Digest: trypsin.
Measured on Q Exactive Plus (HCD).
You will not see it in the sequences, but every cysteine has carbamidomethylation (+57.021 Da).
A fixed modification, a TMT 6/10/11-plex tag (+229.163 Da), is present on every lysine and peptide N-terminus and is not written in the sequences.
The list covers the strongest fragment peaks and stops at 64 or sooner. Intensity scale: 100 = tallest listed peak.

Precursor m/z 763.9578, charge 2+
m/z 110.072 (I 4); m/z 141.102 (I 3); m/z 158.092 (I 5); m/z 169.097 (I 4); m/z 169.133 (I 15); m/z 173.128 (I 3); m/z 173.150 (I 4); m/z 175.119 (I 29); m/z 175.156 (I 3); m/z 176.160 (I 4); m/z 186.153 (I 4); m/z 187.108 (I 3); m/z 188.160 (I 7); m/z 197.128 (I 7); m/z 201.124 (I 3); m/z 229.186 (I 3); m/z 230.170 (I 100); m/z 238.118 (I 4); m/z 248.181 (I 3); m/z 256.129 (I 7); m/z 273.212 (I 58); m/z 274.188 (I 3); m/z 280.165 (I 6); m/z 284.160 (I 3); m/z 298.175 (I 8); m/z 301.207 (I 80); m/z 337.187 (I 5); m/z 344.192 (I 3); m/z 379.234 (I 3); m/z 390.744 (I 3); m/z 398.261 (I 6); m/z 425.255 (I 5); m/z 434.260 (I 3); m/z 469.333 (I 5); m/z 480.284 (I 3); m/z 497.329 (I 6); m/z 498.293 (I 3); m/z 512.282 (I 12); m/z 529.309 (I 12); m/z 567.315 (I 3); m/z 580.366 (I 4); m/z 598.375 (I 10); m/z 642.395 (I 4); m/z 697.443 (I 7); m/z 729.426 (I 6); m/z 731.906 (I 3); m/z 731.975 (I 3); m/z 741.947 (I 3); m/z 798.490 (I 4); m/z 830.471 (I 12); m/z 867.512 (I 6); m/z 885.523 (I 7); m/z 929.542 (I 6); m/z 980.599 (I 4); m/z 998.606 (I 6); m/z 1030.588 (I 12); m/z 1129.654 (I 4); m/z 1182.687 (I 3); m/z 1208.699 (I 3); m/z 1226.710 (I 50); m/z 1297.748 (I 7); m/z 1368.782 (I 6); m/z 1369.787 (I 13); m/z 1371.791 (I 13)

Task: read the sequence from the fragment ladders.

Converting the precursor at m/z 763.9578 (2+) to neutral mass gives 1525.901 Da.

For the y series, read from the C-terminus and start from water plus a proton (19.018):
y1 175.119: +156.101 = R
y2 274.188: +99.069 = V
y? 529.309: +255.121 = a gap, left open
y? 642.395: +113.086 = L/I
y? 729.426: +87.031 = S
y? 830.471: +101.045 = T
y? 929.542: +99.071 = V
y? 1030.588: +101.046 = T
y? 1129.654: +99.066 = V
y? 1226.710: +97.056 = P
Last y ion to whole peptide (MH+): 300.20 = A with the terminal +229.16

In the b series, reading runs from the N-terminus and begins at a proton (1.007):
b1 301.207: +300.200 = A with the terminal +229.16
b2 398.261: +97.054 = P
b3 497.329: +99.068 = V
b4 598.375: +101.046 = T
b5 697.443: +99.068 = V
b6 798.490: +101.047 = T
b7 885.523: +87.033 = S
b8 998.606: +113.083 = L/I

So far the sequence reads APVTVTSL[255.121 Da]VR, with masses in place of the unread parts. Any L could be I.

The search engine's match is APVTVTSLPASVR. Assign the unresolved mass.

255.121 = PAS (calculated 255.122)
Peptide mass: 1525.903 Da (calculated).

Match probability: 99%
Annotated peaks: [(230.170, "cleaved tag"), (301.207, "b1+"), (273.212, "a1+"), (1226.710, "y12+"), (175.119, "y1+"), (169.133, "int(PV-CO)"), (1030.588, "y10+"), (529.309, "y5+"), (830.471, "y8+"), (512.282, "y5-NH3+"), (598.375, "b4+"), (298.175, "int(PVT)"), (885.523, "b7+"), (197.128, "int(PV)"), (697.443, "b5+"), (256.129, "int(PAS)"), (929.542, "y9+"), (867.512, "b7-H2O+"), (497.329, "b3+"), (280.165, "int(PVT-H2O)"), (729.426, "y7+"), (998.606, "b8+"), (398.261, "b2+"), (469.333, "a3+"), (158.092, "y1-NH3+"), (798.490, "b6+"), (1129.654, "y11+"), (238.118, "int(PAS-H2O)"), (169.097, "int(PA)"), (980.599, "b8-H2O+"), (642.395, "y6+"), (580.366, "b4-H2O+"), (201.124, "int(VT)"), (344.192, "y3-NH3+"), (187.108, "int(SV)"), (1208.699, "y12-H2O+"), (274.188, "y2+"), (141.102, "int(PA-CO)"), (173.128, "int(VT-CO)"), (498.293, "int(PVTVT)")]